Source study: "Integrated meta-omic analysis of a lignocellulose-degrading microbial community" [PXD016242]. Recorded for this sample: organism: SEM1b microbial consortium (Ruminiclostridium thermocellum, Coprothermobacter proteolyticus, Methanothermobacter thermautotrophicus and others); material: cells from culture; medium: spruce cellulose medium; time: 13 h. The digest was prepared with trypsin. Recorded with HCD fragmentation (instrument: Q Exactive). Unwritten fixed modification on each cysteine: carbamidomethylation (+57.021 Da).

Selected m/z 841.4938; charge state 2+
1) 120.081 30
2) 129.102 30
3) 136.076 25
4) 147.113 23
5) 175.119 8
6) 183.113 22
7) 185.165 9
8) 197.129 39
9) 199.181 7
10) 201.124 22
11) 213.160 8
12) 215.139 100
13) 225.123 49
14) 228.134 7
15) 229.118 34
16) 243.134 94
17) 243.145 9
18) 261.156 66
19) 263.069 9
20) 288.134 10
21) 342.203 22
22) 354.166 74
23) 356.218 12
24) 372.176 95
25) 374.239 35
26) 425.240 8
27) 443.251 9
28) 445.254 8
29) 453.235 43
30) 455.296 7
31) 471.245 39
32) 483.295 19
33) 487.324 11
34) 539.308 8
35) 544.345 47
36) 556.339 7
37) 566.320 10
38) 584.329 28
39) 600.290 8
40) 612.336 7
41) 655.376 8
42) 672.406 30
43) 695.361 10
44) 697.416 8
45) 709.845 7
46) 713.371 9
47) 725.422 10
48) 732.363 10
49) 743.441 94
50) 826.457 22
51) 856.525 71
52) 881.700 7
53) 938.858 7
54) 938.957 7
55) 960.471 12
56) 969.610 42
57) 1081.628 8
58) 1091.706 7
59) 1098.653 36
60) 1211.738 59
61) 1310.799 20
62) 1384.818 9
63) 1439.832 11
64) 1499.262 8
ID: ELEVLELIAQGLINK, almost certain, 99%
Modified residues: none | Molecular formula: C76H132N18O24 | Calculated monoisotopic mass: 1680.9662 Da | Precursor mass error: +4.1 ppm | Intensity explained: 80% | Backbone bonds with an ion: 13 of 14 | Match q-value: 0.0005 | From protein: Stage 0 sporulation protein A homolog (Cthe_1267, A3DEX0) | Protein positions: 159-173 | Neutral mass: 1680.973 Da
Marked peaks:
129.10 → y1-18
147.11 → y1
185.17 → internal VL-28
201.12 → internal EV-28
213.16 → internal VL
215.14 → a2
225.12 → b2-18
228.13 → internal IN
229.12 → internal EV
243.13 → b2
243.15 → y2-18
261.16 → y2
342.20 → internal LEV
354.17 → b3-18
356.22 → internal LEL
372.18 → b3
374.24 → y3
443.25 → a4
453.24 → b4-18
471.25 → b4
487.32 → y4
544.35 → y5
566.32 → b5-18
584.33 → b5
655.38 → y6-17
672.41 → y6
695.36 → b6-18
713.37 → b6
743.44 → y7
826.46 → b7
856.53 → y8
969.61 → y9
1081.63 → y10-17
1098.65 → y10
1211.74 → y11
1310.80 → y12